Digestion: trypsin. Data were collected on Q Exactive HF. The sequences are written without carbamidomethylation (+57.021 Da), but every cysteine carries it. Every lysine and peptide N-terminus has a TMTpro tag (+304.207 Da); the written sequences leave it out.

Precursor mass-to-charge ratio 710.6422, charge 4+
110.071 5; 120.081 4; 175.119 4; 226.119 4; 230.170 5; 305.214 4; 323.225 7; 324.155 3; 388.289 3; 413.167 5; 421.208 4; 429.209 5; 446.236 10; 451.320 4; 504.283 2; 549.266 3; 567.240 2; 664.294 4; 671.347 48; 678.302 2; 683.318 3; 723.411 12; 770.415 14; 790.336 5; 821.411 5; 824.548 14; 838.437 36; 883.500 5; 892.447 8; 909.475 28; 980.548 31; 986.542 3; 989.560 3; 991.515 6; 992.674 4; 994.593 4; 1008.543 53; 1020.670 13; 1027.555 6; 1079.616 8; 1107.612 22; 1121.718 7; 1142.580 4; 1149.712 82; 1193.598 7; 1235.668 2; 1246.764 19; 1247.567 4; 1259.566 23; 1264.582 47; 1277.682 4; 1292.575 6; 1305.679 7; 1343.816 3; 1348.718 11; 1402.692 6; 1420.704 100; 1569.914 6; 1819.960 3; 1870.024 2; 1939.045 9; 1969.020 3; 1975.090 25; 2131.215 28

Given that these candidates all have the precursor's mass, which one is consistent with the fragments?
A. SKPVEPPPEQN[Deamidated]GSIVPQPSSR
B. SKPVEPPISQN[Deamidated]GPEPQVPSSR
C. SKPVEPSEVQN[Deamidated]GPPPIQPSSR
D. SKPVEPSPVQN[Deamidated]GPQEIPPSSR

Select A (SKPVEPPPEQN[Deamidated]GSIVPQPSSR).

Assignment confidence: 0.99
Assignments: 175.119 = y1 | 305.214 = cleaved tag | 324.155 = int(EPP) | 421.208 = int(EPPP) | 429.209 = y4-NH3 | 446.236 = y4 | 549.266 = int(PPPEQ) | 567.240 = int(PPEQN[Deamidated]) | 664.294 = int(PPPEQN[Deamidated]) | 671.347 = y6 | 770.415 = y7 | 824.548 = b2 | 883.500 = y8 | 992.674 = a4 | 1020.670 = b4 | 1027.555 = y10 | 1121.718 = a5 | 1142.580 = y11 | 1149.712 = b5 | 1246.764 = b6 | 1343.816 = b7 | 1569.914 = b9 | 1870.024 = b12 | 1939.045 = b13-H2O